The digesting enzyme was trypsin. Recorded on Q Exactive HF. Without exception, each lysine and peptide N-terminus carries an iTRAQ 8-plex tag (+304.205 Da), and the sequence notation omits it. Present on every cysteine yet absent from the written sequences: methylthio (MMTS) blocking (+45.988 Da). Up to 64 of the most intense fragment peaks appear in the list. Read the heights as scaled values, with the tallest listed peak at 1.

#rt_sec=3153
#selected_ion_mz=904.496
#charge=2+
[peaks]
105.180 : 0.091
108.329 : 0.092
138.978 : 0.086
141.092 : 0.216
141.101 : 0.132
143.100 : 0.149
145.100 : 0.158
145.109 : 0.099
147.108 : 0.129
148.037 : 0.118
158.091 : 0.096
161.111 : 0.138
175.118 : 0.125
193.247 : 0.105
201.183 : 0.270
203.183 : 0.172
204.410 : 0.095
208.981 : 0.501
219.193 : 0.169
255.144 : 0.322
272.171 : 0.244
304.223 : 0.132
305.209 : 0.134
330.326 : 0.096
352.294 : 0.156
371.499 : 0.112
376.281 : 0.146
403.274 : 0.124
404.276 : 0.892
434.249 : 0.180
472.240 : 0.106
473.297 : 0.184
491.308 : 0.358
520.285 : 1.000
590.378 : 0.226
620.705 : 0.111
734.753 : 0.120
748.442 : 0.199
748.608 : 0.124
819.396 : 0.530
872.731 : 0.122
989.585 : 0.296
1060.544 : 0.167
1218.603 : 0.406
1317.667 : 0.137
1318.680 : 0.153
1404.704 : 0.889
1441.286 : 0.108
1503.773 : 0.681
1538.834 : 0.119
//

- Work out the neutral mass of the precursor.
  1806.977 Da, found by subtracting 1.00728 from the m/z and multiplying the difference by 2.

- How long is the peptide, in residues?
  Its length is 14 residues.

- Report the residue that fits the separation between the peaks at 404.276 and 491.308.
  Gap 87.032: serine (S), residue mass 87.032.

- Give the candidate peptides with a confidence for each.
  * VSVSALQPSDTFPR - almost certain

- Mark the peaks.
  y1 175.118, y2 272.171, y4 520.285, y7 819.396, y9 1060.544, y11 1218.603, y12 1317.667, y13 1404.704, b1 404.276, b2 491.308, b3 590.378, b5 748.442, b7 989.585, y1-NH3 158.091, y2-NH3 255.144, b2-H2O 473.297, a1 376.281, whole tag 305.209, y12 M+1 1318.680

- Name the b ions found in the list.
  b1, b2, b3, b5 and b7.

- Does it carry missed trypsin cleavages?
  No, none.